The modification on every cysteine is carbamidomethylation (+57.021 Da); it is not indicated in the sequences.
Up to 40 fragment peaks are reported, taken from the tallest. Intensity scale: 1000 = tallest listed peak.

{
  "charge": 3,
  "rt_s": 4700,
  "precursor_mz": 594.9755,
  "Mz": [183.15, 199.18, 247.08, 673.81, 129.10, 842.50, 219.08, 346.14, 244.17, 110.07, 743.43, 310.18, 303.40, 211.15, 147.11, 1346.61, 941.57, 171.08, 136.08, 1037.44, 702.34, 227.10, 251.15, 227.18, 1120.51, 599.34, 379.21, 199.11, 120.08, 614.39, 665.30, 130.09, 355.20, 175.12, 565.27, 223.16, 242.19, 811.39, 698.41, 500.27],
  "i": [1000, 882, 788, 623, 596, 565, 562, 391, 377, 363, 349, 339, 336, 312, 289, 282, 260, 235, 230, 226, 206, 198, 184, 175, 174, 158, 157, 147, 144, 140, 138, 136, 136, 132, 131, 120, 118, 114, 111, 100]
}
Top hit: IIPIPETNNQTHDYK, probability 90%
Elemental formula: C79H123N21O26
Calculated mass: 1781.8948 Da
Matched intensity: 35%
Backbone bonds with an ion: 5 of 14
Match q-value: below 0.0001
Protein's organism: Drosophila melanogaster
Precursor neutral mass: 1781.905 Da
Fragment ions:
H immonium: 110.07
y1-18: 129.10
y1-17: 130.09
Y immonium: 136.08
y1: 147.11
a2: 199.18
b2: 227.18
y2: 310.18
y11-17^2+: 665.30
y11^2+: 673.81
y9: 1120.51
y11: 1346.61

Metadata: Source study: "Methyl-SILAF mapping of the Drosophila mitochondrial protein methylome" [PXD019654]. Organism of origin: Drosophila melanogaster. The peptides come from proteins digested with trypsin. Fragmented using HCD.